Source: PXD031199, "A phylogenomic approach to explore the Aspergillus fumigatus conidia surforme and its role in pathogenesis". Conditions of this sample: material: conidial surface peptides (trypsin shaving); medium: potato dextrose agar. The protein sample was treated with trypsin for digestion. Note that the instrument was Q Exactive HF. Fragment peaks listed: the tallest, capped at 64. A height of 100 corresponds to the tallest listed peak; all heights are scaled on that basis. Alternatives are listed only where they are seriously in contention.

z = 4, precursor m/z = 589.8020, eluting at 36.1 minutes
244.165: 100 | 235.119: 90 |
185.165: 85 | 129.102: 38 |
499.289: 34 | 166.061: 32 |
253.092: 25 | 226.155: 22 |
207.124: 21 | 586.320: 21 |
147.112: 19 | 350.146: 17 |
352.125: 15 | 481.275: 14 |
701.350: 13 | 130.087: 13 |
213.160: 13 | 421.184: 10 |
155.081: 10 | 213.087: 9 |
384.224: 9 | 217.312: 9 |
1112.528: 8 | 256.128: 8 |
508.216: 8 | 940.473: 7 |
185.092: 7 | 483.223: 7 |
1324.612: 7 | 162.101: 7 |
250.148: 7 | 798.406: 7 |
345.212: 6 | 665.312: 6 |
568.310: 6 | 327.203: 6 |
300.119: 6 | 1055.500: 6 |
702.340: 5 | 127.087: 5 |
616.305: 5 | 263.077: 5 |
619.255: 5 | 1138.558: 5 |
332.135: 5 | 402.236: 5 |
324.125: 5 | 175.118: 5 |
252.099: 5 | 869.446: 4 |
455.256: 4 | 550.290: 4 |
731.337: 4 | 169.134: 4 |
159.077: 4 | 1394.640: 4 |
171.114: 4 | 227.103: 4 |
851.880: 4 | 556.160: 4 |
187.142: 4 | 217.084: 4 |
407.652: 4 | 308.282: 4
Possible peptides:
1. LVPHDASETARPINGPDSPGTPK (prob. 90%)
PTMs: none; Chemical formula: C101H162N30O35; Calculated monoisotopic mass: 2355.1819 Da; Bond coverage: 9 of 22; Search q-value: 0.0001; Measured neutral mass: 2355.179 Da; Cleavage: one end was not made by the enzyme; Residues whose order the peaks leave open: L1-V2, P3-G15
Peak assignments:
127.087: internal-GP-28
129.102: y1-18
130.087: y1-17
147.112: y1
155.081: internal-GP
159.077: internal-AS
185.092: internal-SP
185.165: a2
207.124: internal-PH-28
213.087: internal-PD
213.160: b2
217.084: internal-SE
226.155: y2-18
235.119: internal-PH
244.165: y2
250.148: y5(2+)
253.092: internal-HD
256.128: internal-PGT
300.119: internal-PDS
327.203: y3-18
345.212: y3
350.146: internal-PHD
384.224: y4-18
402.236: y4
421.184: internal-PHDA
481.275: y5-18
499.289: y5
508.216: internal-PHDAS
568.310: y6-18
586.320: y6
701.350: y7
798.406: y8